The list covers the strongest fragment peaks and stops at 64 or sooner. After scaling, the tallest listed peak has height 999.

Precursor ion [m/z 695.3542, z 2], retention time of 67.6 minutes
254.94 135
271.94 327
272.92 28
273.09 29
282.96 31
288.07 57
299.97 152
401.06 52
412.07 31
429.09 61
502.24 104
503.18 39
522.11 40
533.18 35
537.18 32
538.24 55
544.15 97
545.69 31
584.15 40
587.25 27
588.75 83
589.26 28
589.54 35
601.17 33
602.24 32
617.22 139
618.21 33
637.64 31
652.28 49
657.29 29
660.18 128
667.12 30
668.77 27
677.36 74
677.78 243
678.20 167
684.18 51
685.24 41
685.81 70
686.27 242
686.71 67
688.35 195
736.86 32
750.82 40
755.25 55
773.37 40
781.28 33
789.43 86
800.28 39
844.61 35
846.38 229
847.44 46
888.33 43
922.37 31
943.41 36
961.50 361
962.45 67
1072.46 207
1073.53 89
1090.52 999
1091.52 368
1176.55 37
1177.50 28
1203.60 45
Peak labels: y10 (1090.52), y10 isotope (1091.52), y9 (961.50), a2 (271.94), precursor-H2O++ (686.27), y8 (846.38), y10-H2O (1072.46), y6 (688.35), b2 (299.97), y5 (617.22), y4 (502.24), b4 (544.15), y10-H2O isotope (1073.53), y7 (789.43), y9 isotope (962.45), b3 (429.09), y2 (288.07), b7-H2O (755.25), b6-H2O (684.18), y8 isotope (847.44), y11 (1203.60), b8 (888.33), b7 (773.37), y4 isotope (503.18), y9-H2O (943.41), y5 isotope (618.21), b5 (601.17), y10++ (545.69)
Top hit: WIEDGTADTILR (confidence 0.99)
PTMs: none | Elemental formula: C61H96N16O21 | Monoisotopic mass: 1388.6936 Da | Precursor error: +0.2 ppm | Share of listed intensity explained: 69% | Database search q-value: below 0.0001 | Neutral mass: 1388.694 Da | Order taken from the database: T9-I10, L11-R12

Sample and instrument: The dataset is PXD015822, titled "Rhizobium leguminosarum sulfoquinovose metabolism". The specimen is from Rhizobium cf. leguminosarum. Conditions of this sample: material: whole cell lysate; treatment: sulfoquinovose. Cleaved with trypsin. These are CID spectra acquired on LTQ Orbitrap Elite. The fragment scans are low resolution (about ±0.5 m/z).